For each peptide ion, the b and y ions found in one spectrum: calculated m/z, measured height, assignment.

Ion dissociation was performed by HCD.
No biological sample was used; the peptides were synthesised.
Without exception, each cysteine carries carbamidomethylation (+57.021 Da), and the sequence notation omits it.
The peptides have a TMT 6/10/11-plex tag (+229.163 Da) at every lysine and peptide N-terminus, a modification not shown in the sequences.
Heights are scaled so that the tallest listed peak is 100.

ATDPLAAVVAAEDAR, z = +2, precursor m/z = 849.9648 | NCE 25
175.119; 5 y(1) | 246.156; 50 y(2) | 301.207; 9 b(1) | 361.183; 4 y(3) | 402.255; 6 b(2) | 517.282; 100 b(3) |
632.300; 3 y(6) | 727.419; 3 b(5) | 731.368; 3 y(7) | 798.456; 4 b(6) | 830.437; 2 y(8) | 869.493; 3 b(7) |
901.474; 4 y(9) | 968.561; 4 b(8) | 972.511; 2 y(10) | 1067.630; 3 b(9) | 1138.667; 2 b(10) | 1182.648; 46 y(12) |
1297.675; 2 y(13) | 1453.774; 6 b(13)

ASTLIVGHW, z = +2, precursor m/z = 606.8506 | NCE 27
342.156; 24 y(2) | 399.178; 24 y(3) | 498.246; 14 y(4) | 504.806; 62 b(8)^2 | 602.371; 24 b(4) | 715.455; 48 b(5) |
814.524; 48 b(6) | 871.545; 100 b(7)

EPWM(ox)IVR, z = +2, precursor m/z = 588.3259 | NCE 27
175.119; 66 y(1) | 274.187; 4 y(2) | 359.213; 100 b(1) | 387.271; 3 y(3) | 409.223; 4 y(6)^2 | 642.345; 5 b(3) |
789.380; 13 b(4) | 817.439; 33 y(6) | 902.464; 12 b(5) | 1001.533; 12 b(6)

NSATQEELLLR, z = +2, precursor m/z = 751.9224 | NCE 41
175.119; 100 y(1) | 288.203; 13 y(2) | 344.213; 35 b(1) | 401.287; 11 y(3) | 431.245; 31 b(2) | 502.282; 44 b(3) |
514.371; 29 y(4) | 603.330; 36 b(4) | 643.414; 20 y(5) | 731.389; 36 b(5) | 772.456; 6 y(6) | 860.431; 38 b(6) |
900.515; 5 y(7) | 989.474; 57 b(7) | 1001.563; 7 y(8) | 1072.600; 7 y(9) | 1102.558; 13 b(8) | 1159.632; 10 y(10) |
1215.642; 2 b(9)

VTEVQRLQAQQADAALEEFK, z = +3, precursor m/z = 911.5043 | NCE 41
329.239; 55 b(1) | 376.276; 80 y(1) | 430.286; 18 b(2) | 471.782; 11 b(6)^2 | 523.344; 61 y(2) | 559.329; 60 b(3) |
592.353; 14 b(8)^2 | 627.872; 9 b(9)^2 | 652.387; 36 y(3) | 658.397; 43 b(4) | 691.901; 11 b(10)^2 | 755.931; 11 b(11)^2 |
781.429; 35 y(4) | 786.456; 26 b(5) | 791.449; 10 b(12)^2 | 848.963; 100 b(13)^2 | 884.481; 29 b(14)^2 | 894.513; 23 y(5) |
920.000; 26 b(15)^2 | 965.551; 13 y(6) | 1036.588; 26 y(7) | 1151.615; 7 y(8) | 1254.737; 5 b(9) | 1382.795; 5 b(10)

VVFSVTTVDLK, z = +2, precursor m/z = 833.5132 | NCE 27
329.239; 67 b(1) | 376.276; 27 y(1) | 428.307; 52 b(2) | 489.360; 100 y(2) | 575.375; 30 b(3) | 604.387; 22 y(3) |
662.407; 17 b(4) | 703.455; 10 y(4) | 761.476; 25 b(5) | 804.503; 13 y(5) | 862.524; 12 b(6) | 905.551; 26 y(6) |
963.571; 4 b(7) | 1004.619; 6 y(7) | 1062.640; 5 b(8) | 1091.651; 15 y(8) | 1177.667; 27 b(9) | 1238.719; 16 y(9) |
1337.788; 17 y(10)

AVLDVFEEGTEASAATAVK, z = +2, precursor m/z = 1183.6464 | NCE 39
301.207; 41 b(1) | 376.276; 46 y(1) | 400.276; 43 b(2) | 475.344; 21 y(2) | 513.360; 18 b(3) | 546.381; 18 y(3) |
628.387; 100 b(4) | 647.429; 17 y(4) | 718.466; 14 y(5) | 727.455; 29 b(5) | 789.503; 7 y(6) | 874.524; 16 b(6) |
876.535; 10 y(7) | 947.572; 11 y(8) | 1003.566; 16 b(7) | 1076.615; 5 y(9) | 1132.609; 9 b(8) | 1177.663; 3 y(10) |
1189.630; 5 b(9) | 1234.684; 9 y(11) | 1290.678; 3 b(10) | 1363.727; 5 y(12) | 1419.720; 3 b(11) | 1490.758; 2 b(12) |
1492.769; 3 y(13) | 1639.838; 4 y(14) | 1738.906; 2 y(15)

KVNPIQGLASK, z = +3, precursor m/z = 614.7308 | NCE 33
294.218; 3 b(1)^2 | 343.752; 6 b(2)^2 | 376.276; 13 y(1) | 400.773; 55 b(3)^2 | 416.758; 3 y(6)^2 | 449.300; 26 b(4)^2 |
463.308; 29 y(2) | 505.842; 100 b(5)^2 | 521.827; 6 y(8)^2 | 534.345; 42 y(3) | 569.871; 74 b(6)^2 | 587.428; 3 b(1) |
598.382; 45 b(7)^2 | 647.429; 13 y(4) | 654.924; 32 b(8)^2 | 690.442; 19 b(9)^2 | 704.450; 52 y(5) | 800.539; 13 b(3) |
832.509; 42 y(6) | 1010.676; 6 b(5) | 1042.646; 6 y(8)

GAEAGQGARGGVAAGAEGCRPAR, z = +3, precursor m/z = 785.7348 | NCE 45
175.119; 73 y(1) | 287.192; 48 b(1) | 343.209; 98 y(3) | 358.229; 42 b(2) | 487.271; 100 b(3) | 514.278; 29 b(9)^2 |
558.308; 57 b(4) | 615.330; 62 b(5) | 620.833; 22 b(12)^2 | 656.352; 47 b(13)^2 | 691.871; 16 b(14)^2 | 716.362; 19 y(6) |
720.381; 36 b(15)^2 | 743.389; 59 b(6) | 755.900; 22 b(16)^2 | 800.410; 48 b(7) | 820.421; 29 b(17)^2 | 848.932; 28 b(18)^2 |
871.447; 40 b(8) | 1055.524; 38 b(21)^2 | 1091.043; 16 b(22)^2 | 1115.537; 16 y(11)

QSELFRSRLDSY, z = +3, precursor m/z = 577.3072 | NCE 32
120.081; 15 immonium F | 182.081; 26 y(1) | 269.113; 15 y(2) | 358.229; 8 b(1) | 445.261; 18 b(2) | 495.782; 13 b(6)^2 |
522.267; 5 y(8)^2 | 574.303; 100 b(3) | 578.809; 59 y(9)^2 | 617.349; 5 b(8)^2 | 673.891; 5 b(9)^2 | 686.846; 10 y(11)^2 |
687.387; 36 b(4) | 740.357; 21 y(6) | 834.456; 5 b(5)

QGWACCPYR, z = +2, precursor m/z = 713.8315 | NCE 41
175.119; 100 y(1) | 298.136; 8 y(4)^2 | 338.182; 3 y(2) | 358.229; 60 b(1) | 415.250; 38 b(2) | 435.235; 39 y(3) |
595.266; 16 y(4) | 601.330; 72 b(3) | 672.367; 76 b(4) | 755.296; 10 y(5) | 826.333; 23 y(6) | 832.397; 43 b(5) |
992.428; 17 b(6) | 1012.413; 13 y(7) | 1069.434; 46 y(8)